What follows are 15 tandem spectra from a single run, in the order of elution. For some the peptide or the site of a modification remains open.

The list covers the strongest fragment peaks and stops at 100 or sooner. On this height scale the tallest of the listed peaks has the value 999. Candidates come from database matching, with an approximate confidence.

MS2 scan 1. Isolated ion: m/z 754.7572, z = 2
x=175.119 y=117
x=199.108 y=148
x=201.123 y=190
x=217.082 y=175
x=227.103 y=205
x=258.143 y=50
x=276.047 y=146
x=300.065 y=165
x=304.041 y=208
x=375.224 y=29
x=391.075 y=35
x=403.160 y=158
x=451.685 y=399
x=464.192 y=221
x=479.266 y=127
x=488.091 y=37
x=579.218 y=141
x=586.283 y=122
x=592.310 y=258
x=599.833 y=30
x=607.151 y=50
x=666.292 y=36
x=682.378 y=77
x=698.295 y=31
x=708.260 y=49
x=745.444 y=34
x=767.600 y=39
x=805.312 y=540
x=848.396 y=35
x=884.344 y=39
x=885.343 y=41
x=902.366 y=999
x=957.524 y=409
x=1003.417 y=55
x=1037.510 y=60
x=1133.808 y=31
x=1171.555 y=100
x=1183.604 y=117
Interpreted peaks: y1 175.119, y3 464.192, y4 579.218, y5 708.260, y6 805.312, y6++ 403.160, y7 902.366, y7++ 451.685, y8 1003.417, b2 304.041, b3 391.075, b5 607.151, y7-NH3 885.343, b4-H2O 488.091, a2 276.047, int(TP) 199.108, int(DT) 217.082, int(PE) 227.103
Matches: {"C[Pyro-carbamidomethyl]C[Carbamidomethyl]SDTPPEDC[Carbamidomethyl]ER": "fairly high"}
Monoisotopic mass: 1507.5014 Da | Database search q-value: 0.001

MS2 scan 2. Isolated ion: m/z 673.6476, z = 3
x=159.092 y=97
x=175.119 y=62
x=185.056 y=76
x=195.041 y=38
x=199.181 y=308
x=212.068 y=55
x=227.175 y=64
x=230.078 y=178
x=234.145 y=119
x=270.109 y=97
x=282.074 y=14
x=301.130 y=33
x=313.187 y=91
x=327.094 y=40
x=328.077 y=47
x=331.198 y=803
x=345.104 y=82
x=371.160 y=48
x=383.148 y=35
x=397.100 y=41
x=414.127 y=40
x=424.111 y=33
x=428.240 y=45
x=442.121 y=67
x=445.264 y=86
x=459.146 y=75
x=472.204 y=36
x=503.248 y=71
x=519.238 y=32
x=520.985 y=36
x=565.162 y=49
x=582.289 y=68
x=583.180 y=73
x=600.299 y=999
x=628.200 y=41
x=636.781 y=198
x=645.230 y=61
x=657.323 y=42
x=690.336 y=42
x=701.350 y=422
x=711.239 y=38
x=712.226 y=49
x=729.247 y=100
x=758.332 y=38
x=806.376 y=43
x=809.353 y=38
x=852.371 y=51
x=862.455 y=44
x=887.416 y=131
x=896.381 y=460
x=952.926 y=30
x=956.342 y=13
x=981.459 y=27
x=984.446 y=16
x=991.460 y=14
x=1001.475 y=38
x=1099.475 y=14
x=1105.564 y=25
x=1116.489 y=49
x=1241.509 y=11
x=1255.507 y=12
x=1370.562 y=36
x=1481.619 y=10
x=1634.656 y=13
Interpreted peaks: y1 175.119, y3 445.264, y9++ 636.781, y11++ 758.332, y13++ 852.371, b2 227.175, y3-NH3 428.240, y5-NH3 690.336, y7-NH3 981.459, y10-NH3 1370.562, a2 199.181
Matches: {"LISSTQDC[Carbamidomethyl]NYQFDNRR isolated at M+2": "fairly high"}
Monoisotopic mass: 2015.9119 Da | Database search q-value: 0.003

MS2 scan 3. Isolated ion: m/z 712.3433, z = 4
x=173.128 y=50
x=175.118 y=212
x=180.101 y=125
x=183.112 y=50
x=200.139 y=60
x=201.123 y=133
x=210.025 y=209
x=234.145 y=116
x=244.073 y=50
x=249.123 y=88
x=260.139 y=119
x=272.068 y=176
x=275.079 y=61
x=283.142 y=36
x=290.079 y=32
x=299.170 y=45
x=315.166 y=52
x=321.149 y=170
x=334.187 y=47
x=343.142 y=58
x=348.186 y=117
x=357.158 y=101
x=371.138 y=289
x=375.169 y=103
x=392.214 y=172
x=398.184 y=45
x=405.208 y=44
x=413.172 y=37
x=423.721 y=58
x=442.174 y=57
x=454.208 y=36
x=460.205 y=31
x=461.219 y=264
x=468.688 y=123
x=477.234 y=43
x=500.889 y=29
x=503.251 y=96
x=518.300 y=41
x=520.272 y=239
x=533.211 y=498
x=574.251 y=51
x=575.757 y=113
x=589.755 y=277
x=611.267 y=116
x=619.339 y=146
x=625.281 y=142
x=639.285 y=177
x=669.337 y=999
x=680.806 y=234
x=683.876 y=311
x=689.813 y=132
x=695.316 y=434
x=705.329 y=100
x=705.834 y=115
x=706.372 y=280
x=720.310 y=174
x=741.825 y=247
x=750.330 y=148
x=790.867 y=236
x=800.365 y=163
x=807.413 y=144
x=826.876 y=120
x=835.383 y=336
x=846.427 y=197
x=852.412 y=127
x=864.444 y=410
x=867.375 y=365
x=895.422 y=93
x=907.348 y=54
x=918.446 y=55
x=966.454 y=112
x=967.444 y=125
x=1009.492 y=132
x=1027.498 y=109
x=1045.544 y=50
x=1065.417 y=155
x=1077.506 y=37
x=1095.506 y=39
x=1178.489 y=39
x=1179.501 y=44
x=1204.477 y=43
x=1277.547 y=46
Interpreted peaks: y2 234.145, y4 392.214, y5 520.272, y6 619.339, y7 706.372, y8 807.413, y9 864.444, y10 1027.498, b3 398.184, b13++ 750.330, b15++ 835.383, y5-NH3 503.251, y9-H2O 846.427, y9-H2O++ 423.721, y10-H2O 1009.492, b3-CH4SO 334.187, b13-NH3++ 741.825, b14-H2O++ 790.867, b15-NH3++ 826.876, int(VQA) 299.170, int(SVQ) 315.166
Matches: {"IM[Oxidation]HTEFSVDHQGTVAFYGTSVQASSK isolated at M+3": "medium", "IMH[Oxidation]TEFSVDHQGTVAFYGTSVQASSK isolated at M+3": "very low"}
Too few site-determining ions to place the modification firmly.

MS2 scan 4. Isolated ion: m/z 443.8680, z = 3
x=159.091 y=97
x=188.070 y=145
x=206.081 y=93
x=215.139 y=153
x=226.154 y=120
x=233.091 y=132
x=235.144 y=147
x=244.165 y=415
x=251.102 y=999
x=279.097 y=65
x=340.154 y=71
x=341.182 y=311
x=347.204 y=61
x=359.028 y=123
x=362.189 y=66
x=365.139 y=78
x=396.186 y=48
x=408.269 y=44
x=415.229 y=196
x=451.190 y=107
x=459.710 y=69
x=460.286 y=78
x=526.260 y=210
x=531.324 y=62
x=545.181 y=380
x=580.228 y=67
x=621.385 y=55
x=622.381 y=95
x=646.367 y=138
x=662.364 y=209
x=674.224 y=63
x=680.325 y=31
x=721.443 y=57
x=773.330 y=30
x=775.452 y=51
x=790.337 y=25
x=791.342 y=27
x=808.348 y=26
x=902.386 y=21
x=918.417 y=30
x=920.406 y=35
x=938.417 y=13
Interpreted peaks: y2 244.165, y4 415.229, y8 938.417, b2 279.097, b4 545.181, b5 674.224, y2-H2O 226.154, y3-NH3 341.182, y8-H2O 920.406, a2 251.102
Matches: {"DYIEELQGNPK with an aluminium ion in place of three protons (+23.958 Da); the site is not settled": "fairly high"}

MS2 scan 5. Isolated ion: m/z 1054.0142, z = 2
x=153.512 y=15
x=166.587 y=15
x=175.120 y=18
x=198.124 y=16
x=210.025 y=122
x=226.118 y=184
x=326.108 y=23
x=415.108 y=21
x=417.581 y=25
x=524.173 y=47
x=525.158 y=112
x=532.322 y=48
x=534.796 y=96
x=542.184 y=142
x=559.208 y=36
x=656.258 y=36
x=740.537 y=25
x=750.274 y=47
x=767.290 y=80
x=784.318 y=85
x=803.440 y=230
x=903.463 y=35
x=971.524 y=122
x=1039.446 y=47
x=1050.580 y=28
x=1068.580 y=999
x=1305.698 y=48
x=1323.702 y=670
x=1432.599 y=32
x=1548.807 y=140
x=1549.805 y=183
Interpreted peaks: y1 175.120, y4 532.322, y7 803.440, y9 971.524, y10 1068.580, y10++ 534.796, y13 1323.702, y15 1548.807, b6 559.208, b7 656.258, b8 784.318, b11 1039.446, y10-H2O 1050.580, y13-H2O 1305.698, b6-NH3 542.184, b8-NH3 767.290, int(PQ-CO) 198.124, int(PQ) 226.118, y15 13C 1549.805
Matches: {"TN[Deamidated]GGNNPQPGTPPAPSSPFLR": "medium", "TNGGNN[Deamidated]PQPGTPPAPSSPFLR": "very low", "TNGGN[Deamidated]NPQPGTPPAPSSPFLR": "very low"}
Too few site-determining ions to place the modification firmly.

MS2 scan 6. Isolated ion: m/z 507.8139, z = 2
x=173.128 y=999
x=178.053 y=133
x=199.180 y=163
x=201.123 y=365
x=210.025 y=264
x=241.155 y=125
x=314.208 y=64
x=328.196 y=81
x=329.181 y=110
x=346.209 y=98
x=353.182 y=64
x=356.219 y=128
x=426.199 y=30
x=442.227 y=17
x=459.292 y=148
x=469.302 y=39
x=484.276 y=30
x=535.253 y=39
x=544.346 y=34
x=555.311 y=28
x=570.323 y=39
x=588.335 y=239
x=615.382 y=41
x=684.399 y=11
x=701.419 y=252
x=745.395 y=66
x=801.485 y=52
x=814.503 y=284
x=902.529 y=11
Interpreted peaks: y3 346.209, y4 459.292, y5 588.335, y6 701.419, y7 814.503, b2 201.123, b3 314.208, y3-H2O 328.196, y3-NH3 329.181, y5-H2O 570.323, y6-NH3 684.399, a2 173.128, int(LLE) 356.219, int(ELQA) 442.227, int(ILLE) 469.302, int(LELQ) 484.276
Matches: {"SILLELQAK": "high"}
Monoisotopic mass: 1013.6121 Da | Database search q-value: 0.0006

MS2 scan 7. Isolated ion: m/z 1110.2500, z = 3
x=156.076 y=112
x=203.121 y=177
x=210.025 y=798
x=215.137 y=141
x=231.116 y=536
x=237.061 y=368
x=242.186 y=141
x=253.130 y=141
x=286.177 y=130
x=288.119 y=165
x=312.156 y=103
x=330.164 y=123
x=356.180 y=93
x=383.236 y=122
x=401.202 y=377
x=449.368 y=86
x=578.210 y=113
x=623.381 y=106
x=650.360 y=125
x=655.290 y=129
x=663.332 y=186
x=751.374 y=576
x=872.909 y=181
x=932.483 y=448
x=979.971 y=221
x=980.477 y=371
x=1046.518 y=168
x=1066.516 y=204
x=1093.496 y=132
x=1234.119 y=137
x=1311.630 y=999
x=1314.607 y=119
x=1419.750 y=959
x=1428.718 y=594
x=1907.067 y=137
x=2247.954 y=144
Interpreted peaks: y5 650.360, y8 932.483, y9 1046.518, y12 1419.750, y21++ 1234.119, b2 231.116, a2 203.121
Matches: {"VMIKPYKPMTFVQTDKPIYNPGQTVQFR isolated at M+2": "low", "VMIKPYKPMTFVQ[Deamidated]TDKPIYNPGQTVQFR isolated at M+1": "very low"}
A deamidated peptide is hard to tell from a heavier isotope of the unmodified one.

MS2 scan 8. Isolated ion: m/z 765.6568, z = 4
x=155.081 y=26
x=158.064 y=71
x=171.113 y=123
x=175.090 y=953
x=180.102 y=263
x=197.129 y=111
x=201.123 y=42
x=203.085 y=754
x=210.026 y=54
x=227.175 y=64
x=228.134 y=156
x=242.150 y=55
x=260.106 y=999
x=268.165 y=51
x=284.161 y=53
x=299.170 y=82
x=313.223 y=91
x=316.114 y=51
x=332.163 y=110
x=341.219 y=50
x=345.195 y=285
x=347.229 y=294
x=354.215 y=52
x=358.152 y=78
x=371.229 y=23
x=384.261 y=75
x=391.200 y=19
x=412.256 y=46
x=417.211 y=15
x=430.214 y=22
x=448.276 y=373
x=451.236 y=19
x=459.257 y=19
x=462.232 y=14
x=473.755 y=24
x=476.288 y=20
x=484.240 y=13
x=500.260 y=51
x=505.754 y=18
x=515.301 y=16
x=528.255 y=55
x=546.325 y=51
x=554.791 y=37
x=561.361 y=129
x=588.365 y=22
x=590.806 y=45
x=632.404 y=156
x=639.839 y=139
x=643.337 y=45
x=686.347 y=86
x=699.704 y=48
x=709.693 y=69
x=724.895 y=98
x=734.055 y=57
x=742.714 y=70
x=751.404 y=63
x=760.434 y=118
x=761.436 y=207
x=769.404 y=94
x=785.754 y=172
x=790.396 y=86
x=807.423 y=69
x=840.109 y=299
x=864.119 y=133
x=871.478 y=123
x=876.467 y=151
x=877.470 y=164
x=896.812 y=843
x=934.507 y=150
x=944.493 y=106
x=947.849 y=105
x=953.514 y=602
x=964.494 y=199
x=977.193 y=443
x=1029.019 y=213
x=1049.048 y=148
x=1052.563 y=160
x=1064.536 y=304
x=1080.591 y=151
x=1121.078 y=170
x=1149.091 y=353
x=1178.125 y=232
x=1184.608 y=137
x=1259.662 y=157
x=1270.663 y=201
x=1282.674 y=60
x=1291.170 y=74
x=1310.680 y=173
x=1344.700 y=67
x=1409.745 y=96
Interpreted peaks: -
Matches: none found

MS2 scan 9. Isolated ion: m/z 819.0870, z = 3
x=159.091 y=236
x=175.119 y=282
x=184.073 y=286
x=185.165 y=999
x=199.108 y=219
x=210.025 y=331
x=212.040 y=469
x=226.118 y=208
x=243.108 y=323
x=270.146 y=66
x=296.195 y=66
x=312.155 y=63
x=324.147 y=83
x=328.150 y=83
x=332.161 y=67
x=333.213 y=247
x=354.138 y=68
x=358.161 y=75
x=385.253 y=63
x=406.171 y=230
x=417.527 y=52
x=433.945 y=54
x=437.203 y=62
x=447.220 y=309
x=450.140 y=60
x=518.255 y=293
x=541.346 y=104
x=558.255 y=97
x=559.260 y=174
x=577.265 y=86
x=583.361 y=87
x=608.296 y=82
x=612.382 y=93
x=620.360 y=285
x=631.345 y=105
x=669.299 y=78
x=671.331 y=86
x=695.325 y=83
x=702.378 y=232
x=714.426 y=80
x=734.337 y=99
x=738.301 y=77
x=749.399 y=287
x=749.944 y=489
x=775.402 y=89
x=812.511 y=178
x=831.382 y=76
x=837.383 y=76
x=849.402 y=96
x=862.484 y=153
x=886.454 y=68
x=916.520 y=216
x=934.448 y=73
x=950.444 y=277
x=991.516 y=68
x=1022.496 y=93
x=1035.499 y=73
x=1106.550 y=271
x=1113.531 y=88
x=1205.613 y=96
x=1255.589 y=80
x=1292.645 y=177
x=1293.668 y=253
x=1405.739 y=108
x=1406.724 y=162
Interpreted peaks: y3 333.213, y6 620.360, y7 749.399, y8 862.484, y9 991.516, y10 1106.550, y11 1205.613, y12 1292.645, y13 1405.739, b8 950.444, a2 185.165, int(DEL) 358.161, immonium W 159.091
Matches: {"VINDGQWHVISVDELESSISVK isolated at M+1": "fairly high"}
Monoisotopic mass: 2453.2438 Da | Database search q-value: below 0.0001

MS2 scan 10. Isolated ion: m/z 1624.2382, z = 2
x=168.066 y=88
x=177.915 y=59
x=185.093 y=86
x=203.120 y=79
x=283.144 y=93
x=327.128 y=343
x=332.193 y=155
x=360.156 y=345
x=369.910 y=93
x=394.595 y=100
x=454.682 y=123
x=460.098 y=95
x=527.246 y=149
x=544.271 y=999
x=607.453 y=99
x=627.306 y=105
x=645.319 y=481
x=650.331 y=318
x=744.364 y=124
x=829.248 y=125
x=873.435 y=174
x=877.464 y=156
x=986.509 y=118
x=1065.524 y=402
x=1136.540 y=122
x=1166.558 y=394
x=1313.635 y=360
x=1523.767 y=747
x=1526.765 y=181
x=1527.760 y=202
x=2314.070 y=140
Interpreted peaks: y5 650.331, y7 877.464, y9 1065.524, y10 1166.558, y11 1313.635, y13 1523.767, a2 203.120
Matches: {"MVPSIGEGMTDSTEC[Carbamidomethyl]QPLFTGMNIC[Carbamidomethyl]TTLR isolated at M+1": "low"}

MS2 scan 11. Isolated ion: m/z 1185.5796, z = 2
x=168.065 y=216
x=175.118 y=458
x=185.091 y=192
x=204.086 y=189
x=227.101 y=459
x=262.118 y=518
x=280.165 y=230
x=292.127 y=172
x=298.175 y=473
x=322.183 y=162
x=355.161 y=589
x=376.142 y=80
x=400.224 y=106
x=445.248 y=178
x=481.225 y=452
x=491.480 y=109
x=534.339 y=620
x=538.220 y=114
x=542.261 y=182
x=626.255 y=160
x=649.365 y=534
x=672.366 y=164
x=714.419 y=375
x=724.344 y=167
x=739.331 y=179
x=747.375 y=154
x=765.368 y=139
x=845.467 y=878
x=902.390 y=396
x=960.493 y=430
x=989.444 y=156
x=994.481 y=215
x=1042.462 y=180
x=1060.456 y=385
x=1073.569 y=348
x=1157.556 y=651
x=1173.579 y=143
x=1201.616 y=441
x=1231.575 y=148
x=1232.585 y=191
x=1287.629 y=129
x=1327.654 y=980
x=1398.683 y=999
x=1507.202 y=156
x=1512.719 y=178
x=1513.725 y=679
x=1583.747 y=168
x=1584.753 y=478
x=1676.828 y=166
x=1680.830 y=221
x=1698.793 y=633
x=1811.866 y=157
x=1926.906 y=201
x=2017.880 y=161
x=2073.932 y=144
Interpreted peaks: y1 175.118, y2 322.183, y4 534.339, y5 649.365, y8 994.481, y9 1157.556, y11 1327.654, y12 1398.683, y13 1513.725, y14 1584.753, y15 1698.793, y16 1811.866, b2 185.091, b3 298.175, b4 445.248, b6 672.366, y6-NH3 747.375, b3-H2O 280.165, b5-NH3 542.261, int(FN) 262.118
Matches: {"SPIFNLNAN[Deamidated]AGLYTEDDLVFR": "fairly high", "SPIFNLN[Deamidated]ANAGLYTEDDLVFR": "very low"}
Too few site-determining ions to place the modification firmly.
Monoisotopic mass: 2369.1539 Da | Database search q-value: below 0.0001

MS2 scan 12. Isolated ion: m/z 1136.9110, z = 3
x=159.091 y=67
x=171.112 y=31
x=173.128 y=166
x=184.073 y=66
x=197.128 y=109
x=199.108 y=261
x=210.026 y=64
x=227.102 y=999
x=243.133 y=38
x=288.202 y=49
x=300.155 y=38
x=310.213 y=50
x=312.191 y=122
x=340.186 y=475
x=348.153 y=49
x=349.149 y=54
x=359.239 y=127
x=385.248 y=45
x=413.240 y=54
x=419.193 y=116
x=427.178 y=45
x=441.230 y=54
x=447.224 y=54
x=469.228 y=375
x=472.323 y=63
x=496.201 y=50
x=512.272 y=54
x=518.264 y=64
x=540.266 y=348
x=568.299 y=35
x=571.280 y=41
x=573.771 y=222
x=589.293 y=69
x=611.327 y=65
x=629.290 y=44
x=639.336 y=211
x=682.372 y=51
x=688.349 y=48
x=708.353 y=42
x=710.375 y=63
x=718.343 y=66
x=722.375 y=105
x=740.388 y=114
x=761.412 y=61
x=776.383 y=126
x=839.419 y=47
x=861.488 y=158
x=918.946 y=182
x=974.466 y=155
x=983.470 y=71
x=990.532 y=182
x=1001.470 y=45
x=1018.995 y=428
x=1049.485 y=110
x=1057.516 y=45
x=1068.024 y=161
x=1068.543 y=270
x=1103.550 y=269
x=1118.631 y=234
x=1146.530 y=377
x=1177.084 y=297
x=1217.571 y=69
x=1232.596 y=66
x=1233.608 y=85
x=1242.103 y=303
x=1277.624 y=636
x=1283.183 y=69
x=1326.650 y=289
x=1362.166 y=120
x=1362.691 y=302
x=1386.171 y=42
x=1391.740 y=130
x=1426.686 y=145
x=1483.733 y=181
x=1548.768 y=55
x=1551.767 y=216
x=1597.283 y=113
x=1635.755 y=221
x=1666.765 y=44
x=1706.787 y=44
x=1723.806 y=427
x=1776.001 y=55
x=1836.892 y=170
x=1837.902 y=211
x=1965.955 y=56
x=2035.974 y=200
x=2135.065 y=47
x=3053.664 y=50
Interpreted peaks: y2 288.202, y3 359.239, y4 472.323, y7 861.488, y8 990.532, y9 1118.631, y12 1391.740, y13 1551.767, y13++ 776.383, y14 1666.765, y15 1723.806, y16 1836.892, y16++ 918.946, b7 740.388, y15-NH3 1706.787, y17-NH3++ 974.466, b7-H2O 722.375, a2 173.128, int(EAV) 300.155, int(PEI) 340.186, int(AEF) 348.153, int(IEAV) 413.240, int(AEFA) 419.193, int(VAEF) 447.224, int(PEIE) 469.228, int(PEIEA) 540.266, int(PEIEAV) 639.336, y16 13C 1837.902
Matches: {"VTPEIEAVAEFAVSQLGDC[Carbamidomethyl]TGDKEQNFLALR isolated at M+1": "medium", "VTPEIEAVAEFAVSQ[Deamidated]LGDC[Carbamidomethyl]TGDKEQNFLALR": "very low"}
A deamidated peptide is hard to tell from a heavier isotope of the unmodified one.

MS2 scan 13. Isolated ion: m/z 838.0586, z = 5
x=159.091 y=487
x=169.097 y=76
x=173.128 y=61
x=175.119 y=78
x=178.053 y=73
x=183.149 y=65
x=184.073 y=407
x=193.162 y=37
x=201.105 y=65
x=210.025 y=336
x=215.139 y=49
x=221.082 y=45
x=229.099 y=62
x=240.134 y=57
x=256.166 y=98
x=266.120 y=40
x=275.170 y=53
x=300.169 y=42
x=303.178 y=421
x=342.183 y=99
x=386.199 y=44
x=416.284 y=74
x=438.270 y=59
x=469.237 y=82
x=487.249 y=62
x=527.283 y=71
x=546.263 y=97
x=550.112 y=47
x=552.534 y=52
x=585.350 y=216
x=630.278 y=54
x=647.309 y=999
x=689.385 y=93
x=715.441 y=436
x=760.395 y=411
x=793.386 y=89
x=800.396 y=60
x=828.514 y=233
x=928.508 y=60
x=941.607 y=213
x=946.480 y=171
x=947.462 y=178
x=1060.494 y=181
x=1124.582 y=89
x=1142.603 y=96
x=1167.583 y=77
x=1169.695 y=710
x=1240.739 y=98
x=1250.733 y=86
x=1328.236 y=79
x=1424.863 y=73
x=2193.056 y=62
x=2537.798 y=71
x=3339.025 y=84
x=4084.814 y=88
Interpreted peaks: y1 175.119, y2 303.178, y4 546.263, y5 647.309, y6 760.395, y7 946.480, b4 386.199, b5 487.249, y5-NH3 630.278, b2-H2O 169.097, b3-H2O 240.134, b5-H2O 469.237, int(PIIN) 438.270, immonium W 159.091
Matches: {"VSAQTVETTSYVLLTGLIKAKHNYALPIINWLTQDQR isolated at M+1": "low", "VSAQTVETTSYVLLTGLIKAKHN[Deamidated]YALPIINWLTQDQR": "very low", "VSAQTVETTSYVLLTGLIKAKHNYALPIIN[Deamidated]WLTQDQR": "very low"}
A deamidated peptide is hard to tell from a heavier isotope of the unmodified one.

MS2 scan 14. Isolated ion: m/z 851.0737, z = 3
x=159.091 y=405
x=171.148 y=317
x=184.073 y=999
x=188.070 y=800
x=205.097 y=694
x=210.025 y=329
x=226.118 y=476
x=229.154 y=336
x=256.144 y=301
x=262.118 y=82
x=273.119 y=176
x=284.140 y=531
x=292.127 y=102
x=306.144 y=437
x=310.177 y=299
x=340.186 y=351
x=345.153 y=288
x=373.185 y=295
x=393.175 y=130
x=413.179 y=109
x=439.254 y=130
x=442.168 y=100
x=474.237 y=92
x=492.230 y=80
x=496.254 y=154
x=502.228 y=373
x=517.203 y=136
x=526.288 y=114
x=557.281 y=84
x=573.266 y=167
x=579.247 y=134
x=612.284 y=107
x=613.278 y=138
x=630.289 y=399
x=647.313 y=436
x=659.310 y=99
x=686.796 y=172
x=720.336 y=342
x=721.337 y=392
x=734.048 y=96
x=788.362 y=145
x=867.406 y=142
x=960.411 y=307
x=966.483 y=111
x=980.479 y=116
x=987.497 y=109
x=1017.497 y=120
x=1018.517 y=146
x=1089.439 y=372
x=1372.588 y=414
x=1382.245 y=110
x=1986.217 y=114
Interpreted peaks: y2 310.177, y3 496.254, y5 788.362, y7 960.411, y10 1372.588, y10++ 686.796, a2 171.148, int(PQF) 373.185, int(PWE) 413.179, int(PQFE) 502.228, int(PQFEA) 573.266, int(PQFEAF) 720.336, immonium W 159.091, int(PQFEAF) 13C 721.337
Matches: {"VVPQFEAFFLPWEGDEYWYK isolated at M+1": "fairly high"}
Monoisotopic mass: 2549.1943 Da | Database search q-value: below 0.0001

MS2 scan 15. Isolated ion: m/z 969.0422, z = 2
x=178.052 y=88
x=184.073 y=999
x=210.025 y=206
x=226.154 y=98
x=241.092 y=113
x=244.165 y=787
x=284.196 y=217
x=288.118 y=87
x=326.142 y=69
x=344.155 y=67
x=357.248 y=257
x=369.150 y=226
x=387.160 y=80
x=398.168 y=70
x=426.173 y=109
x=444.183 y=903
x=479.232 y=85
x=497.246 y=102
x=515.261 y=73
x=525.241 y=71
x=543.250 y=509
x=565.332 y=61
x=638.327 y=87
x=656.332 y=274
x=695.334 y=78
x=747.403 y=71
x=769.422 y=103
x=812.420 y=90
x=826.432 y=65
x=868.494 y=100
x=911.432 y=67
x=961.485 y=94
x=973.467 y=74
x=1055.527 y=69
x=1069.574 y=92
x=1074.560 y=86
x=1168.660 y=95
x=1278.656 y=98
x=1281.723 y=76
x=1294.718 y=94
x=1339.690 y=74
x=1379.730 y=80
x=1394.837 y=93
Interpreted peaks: y2 244.165, y3 357.248, y9 1069.574, y10 1168.660, y11 1281.723, y12 1394.837, b4 387.160, b5 444.183, b6 543.250, b7 656.332, b8 769.422, b9 868.494, y2-H2O 226.154, b2-H2O 184.073, b3-H2O 241.092, b4-H2O 369.150, b5-H2O 426.173, b6-H2O 525.241, b7-H2O 638.327, int(TGQG) 344.155, int(YYA) 398.168
Matches: {"[Carbamyl]-GTGQGVLLVTTLYYAIPK": "very low"}

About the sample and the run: The sample analysed here came from Salmo salar. Sample details: material: blood plasma. Protease used: trypsin. Instrument for these spectra: Q Exactive.